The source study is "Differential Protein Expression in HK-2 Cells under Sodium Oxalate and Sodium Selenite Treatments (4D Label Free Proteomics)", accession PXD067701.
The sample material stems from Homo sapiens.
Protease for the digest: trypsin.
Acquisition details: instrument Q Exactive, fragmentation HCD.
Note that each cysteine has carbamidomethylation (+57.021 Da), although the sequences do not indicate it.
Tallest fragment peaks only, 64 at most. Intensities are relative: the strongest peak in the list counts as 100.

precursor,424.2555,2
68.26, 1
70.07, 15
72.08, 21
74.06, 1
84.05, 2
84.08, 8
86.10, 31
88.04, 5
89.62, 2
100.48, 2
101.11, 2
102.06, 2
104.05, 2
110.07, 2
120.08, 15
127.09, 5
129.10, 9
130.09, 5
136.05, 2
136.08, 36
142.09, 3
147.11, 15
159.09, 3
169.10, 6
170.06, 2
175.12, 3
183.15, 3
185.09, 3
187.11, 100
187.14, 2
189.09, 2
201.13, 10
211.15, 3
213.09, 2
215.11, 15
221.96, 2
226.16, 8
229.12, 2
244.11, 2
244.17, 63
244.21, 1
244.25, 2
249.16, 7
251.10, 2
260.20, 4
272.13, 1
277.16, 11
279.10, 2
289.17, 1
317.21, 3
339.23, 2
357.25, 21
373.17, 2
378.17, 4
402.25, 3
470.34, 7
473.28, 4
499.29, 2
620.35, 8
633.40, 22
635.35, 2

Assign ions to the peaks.
y1 147.11; y2 244.17; y3 357.25; y4 470.34; y5 633.40; y5^2+ 317.21; b2 215.11; b3 378.17; y1-H2O 129.10; y1-NH3 130.09; y2-H2O 226.16; a1 88.04; a2 187.11; internal LP-CO 183.15; internal LP 211.15; internal YL-CO 249.16; internal YL 277.16; immonium P 70.07; immonium V 72.08; immonium K-NH3 84.08; immonium L/I 86.10; immonium K 101.11; immonium Y 136.08

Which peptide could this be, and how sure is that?
DVYLLPK - 95%